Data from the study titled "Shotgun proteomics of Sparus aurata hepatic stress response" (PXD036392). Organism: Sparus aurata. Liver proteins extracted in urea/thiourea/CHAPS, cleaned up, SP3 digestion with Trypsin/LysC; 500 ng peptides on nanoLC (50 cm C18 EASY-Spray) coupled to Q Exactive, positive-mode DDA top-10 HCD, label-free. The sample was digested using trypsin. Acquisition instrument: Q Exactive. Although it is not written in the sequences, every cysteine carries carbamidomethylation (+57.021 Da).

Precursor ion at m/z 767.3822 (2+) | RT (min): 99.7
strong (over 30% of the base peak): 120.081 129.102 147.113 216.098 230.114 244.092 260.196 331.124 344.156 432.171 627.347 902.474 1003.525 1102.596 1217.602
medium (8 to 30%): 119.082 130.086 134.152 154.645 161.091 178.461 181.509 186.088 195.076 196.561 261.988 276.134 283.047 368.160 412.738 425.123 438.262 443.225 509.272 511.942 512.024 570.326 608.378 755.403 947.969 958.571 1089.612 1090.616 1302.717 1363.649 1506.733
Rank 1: TSQDVTFQGYFIK
Chance of being right: 99%
Could also be: nothing close
PTMs: none; Monoisotopic mass: 1532.7511 Da; Precursor mass error: -0.8 ppm; Bond coverage: 8 of 12; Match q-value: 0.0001; Measured neutral mass: 1532.750 Da; Residues the ladder does not order: T1-D4, Y10-F11
Matched peaks: y1 147.113; y2 260.196; y4 570.326; y5 627.347; y6 755.403; y7 902.474; y8 1003.525; y9 1102.596; b4 432.171; y1-H2O 129.102; y1-NH3 130.086; y7-NH3^2+ 443.225; a2 161.091; internal-QG 186.088; internal-SQ 216.098; internal-QD 244.092; internal-FQ 276.134; internal-SQD 331.124; internal-GYF 368.160; immonium F 120.081